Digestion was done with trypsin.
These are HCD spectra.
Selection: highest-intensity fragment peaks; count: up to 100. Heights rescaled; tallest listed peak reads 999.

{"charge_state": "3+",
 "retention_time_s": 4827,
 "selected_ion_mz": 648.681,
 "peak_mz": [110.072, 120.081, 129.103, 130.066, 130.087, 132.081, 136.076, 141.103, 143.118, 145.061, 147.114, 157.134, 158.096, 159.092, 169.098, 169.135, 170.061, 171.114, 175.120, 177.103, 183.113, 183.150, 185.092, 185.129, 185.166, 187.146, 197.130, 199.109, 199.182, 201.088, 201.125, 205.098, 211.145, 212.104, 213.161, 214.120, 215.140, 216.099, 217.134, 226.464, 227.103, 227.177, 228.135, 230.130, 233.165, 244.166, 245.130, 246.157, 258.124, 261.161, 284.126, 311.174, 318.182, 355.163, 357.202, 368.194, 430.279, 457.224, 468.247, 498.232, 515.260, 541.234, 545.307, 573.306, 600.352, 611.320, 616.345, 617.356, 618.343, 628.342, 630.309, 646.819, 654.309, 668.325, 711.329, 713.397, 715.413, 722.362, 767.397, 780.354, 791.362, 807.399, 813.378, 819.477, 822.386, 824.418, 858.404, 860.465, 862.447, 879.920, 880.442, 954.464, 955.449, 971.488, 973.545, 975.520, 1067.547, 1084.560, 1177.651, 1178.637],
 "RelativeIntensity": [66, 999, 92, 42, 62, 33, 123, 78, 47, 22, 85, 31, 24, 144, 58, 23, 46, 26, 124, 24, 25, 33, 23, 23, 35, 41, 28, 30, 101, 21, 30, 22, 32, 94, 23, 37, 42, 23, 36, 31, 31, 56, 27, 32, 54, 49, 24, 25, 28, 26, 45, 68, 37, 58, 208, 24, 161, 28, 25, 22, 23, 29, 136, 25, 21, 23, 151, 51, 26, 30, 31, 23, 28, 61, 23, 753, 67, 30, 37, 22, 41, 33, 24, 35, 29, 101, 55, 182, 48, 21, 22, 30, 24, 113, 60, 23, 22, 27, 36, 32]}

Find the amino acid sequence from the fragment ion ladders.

For precursor m/z 648.681 and charge 3+: neutral mass 1943.021 Da.

y-ion series, C-terminus onward, starting at 19.018 (water plus a proton):
y1 175.120: +156.102 = R
y2 246.157: +71.037 = A
y4 430.279: +184.122 = a gap (could be A + L/I, in either order)
y5 545.307: +115.028 = D
y6 616.345: +71.038 = A
y7 713.397: +97.052 = P
y8 860.465: +147.068 = F
y9 973.545: +113.080 = L/I
y11 1177.651: +204.106 = a gap (could be F + G, in either order)
Gap from the last y ion to MH+: 766.38 = a gap, not read here

b series, reading in from the N-terminus, initial value a proton (1.007):
b2 227.177: +226.170 = possibly L/I + L/I
b(n) 668.325: +441.148 = a gap, not read here
b(n) 767.397: +99.072 = V
b(n) 824.418: +57.021 = G
b(n) 971.488: +147.070 = F

Together the steps give [226.170 Da][441.148 Da]VGFLFPAD[184.122 Da]AR, with each open stretch written as its mass. Each L may be isoleucine.

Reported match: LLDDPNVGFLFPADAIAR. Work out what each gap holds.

226.170 Da is LL, whose residues add up to 226.168.
441.148 Da is DDPN, whose residues add up to 441.150.
184.122 Da is AI, whose residues add up to 184.121.
The peptide's calculated mass is 1943.015 Da.

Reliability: confident, 99%
Identified fragments: 120.081 = F immonium, 141.103 = int(PA-CO), 157.134 = int(AI-CO), 169.098 = int(PA), 175.120 = y1, 177.103 = int(GF-CO), 185.129 = int(AI), 199.182 = a2, 205.098 = int(GF), 212.104 = int(PN), 214.120 = int(NV), 217.134 = int(FP-CO), 227.177 = b2, 233.165 = int(FL-CO), 245.130 = int(FP), 246.157 = y2, 261.161 = int(FL), 284.126 = int(PAD), 311.174 = int(PNV), 318.182 = int(GFL), 355.163 = int(PADA), 357.202 = y7^2+, 368.194 = int(PNVG), 430.279 = y4, 468.247 = int(PADAI), 515.260 = int(PNVGF), 545.307 = y5, 616.345 = y6, 668.325 = b6, 713.397 = y7, 767.397 = b7, 807.399 = b8-NH3, 824.418 = b8, 860.465 = y8, 954.464 = b9-NH3, 971.488 = b9, 973.545 = y9, 1067.547 = b10-NH3, 1177.651 = y11